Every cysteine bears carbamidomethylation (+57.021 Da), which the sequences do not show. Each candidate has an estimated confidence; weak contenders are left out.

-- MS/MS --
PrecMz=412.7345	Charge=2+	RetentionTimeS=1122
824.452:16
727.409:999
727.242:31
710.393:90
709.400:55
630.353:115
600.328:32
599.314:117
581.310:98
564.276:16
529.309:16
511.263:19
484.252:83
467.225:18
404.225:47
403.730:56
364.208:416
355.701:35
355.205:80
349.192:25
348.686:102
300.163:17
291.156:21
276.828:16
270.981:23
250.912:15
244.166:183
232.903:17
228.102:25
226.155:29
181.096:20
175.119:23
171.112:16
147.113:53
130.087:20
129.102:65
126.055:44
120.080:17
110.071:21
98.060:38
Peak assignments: 147.113 (y1), 244.166 (y2), 529.309 (y4), 630.353 (y5), 727.409 (y6), 364.208 (y6^2), 581.310 (b5), 291.156 (b5^2), 129.102 (y1-H2O), 130.087 (y1-NH3), 226.155 (y2-H2O), 709.400 (y6-H2O), 355.205 (y6-H2O^2), 564.276 (b5-NH3), 403.730 (precursor-H2O^2), 404.225 (precursor-NH3^2), 484.252 (internal PTRE)
Putative peptide: PPTREPK
Probability correct: 99%
Modified residues: none
Explained intensity: 75%
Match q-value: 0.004
From protein: Microtubule-associated protein tau (MAPT, P10636)
Residues: 535-541
Species: Homo sapiens
Peptide ends: one end was not made by the enzyme

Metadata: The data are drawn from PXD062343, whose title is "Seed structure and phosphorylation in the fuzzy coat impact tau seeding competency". The sample originates from Homo sapiens. The study asks how tau filament core structure and phosphorylation of the disordered fuzzy coat affect tau seeding in primary neurons and mice. For the proteomics part, tau was phosphorylated in vitro with single kinases (CK1 delta, GSK3 beta, SAPK4) or a combination of all three. Excised gel bands were analysed by LC-MS/MS to map phosphorylation sites against untreated tau, with one run per treatment. The sample: treatment: SAPK4 (MAPK13) kinase. The digesting enzyme was trypsin. Mass spectrometer Orbitrap Exploris 480, fragmentation HCD.